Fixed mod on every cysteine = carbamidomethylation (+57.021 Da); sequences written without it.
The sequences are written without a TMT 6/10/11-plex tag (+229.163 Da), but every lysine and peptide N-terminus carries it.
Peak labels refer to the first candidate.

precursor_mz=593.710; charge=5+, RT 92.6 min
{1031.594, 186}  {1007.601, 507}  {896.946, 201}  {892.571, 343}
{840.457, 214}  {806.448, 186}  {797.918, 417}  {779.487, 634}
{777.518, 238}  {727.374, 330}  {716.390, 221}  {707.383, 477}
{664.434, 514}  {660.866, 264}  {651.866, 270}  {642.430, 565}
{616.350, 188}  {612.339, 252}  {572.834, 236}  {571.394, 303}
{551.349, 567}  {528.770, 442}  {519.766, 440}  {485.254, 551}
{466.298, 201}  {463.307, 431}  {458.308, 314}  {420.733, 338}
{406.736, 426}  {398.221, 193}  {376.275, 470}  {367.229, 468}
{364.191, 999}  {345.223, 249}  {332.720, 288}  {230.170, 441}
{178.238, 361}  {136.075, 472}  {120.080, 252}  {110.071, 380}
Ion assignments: y3 (345.22); y4 (458.31); y5 (571.39); y6 (642.43); y7 (779.49); y8 (892.57); y9 (1007.60); y10++ (572.83); y12++ (651.87); y13++ (716.39); y14++ (797.92); b1 (367.23); b2 (466.30); b4 (727.37); b4++ (364.19); b5 (840.46); b5++ (420.73); b6++ (485.25); b7++ (528.77); y13-H2O++ (707.38); y16-NH3++ (896.95); b7-H2O++ (519.77); imm. H (110.07); imm. Y (136.08); cleaved tag (230.17)
Candidate: HVM[Oxidation]NLESVNTYEGTHDIHALILGR - secure
Modified residues: oxidation on M3
Calculated mass: 2963.5126 Da
Intensity explained: 68%
Bonds covered: 17 of 23
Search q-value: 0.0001
Protein match: Glutaryl-CoA dehydrogenase, mitochondrial (GCDH, A0ABI8ART4)
Residues: 403-426
Order not shown by the fragments: M3-N4, V8-T10, G13-T14, L22-R24

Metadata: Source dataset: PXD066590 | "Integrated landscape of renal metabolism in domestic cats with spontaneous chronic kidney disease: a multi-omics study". Taxonomy: Felis catus. Experimental condition: material: kidney medulla. The proteins underwent trypsin digestion. Spectrometer: Orbitrap Fusion Lumos.